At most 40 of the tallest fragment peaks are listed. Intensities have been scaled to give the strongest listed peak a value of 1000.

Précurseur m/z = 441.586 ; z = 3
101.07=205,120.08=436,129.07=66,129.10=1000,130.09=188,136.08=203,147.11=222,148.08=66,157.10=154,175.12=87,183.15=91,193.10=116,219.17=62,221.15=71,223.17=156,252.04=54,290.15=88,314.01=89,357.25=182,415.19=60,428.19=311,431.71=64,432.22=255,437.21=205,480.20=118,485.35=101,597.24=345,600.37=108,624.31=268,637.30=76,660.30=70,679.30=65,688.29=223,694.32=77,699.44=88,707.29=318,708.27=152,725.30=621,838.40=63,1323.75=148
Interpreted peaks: 129.10 (y1-H2O), 130.09 (y1-NH3), 147.11 (y1), 357.25 (y3), 428.19 (b3), 485.35 (y4), 600.37 (y5), 624.31 (b5), 699.44 (y6), 838.40 (b7)
ID: [+27.9949]-ENRPVVDKPIK, probability 0.65

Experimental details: Sample origin: Flavobacterium johnsoniae. Recorded for this sample: strain: CJ1827 (streptomycin-resistant derivative of ATCC 17061); material: cell lysate; medium: Casitone Yeast Extract (CYE); extract: anti-GFP co-immunoprecipitation after DSSO cross-linking. The enzyme used for digestion was trypsin. The measurements were made on Q Exactive Plus. Note that fragments of known charge are reported as if singly charged.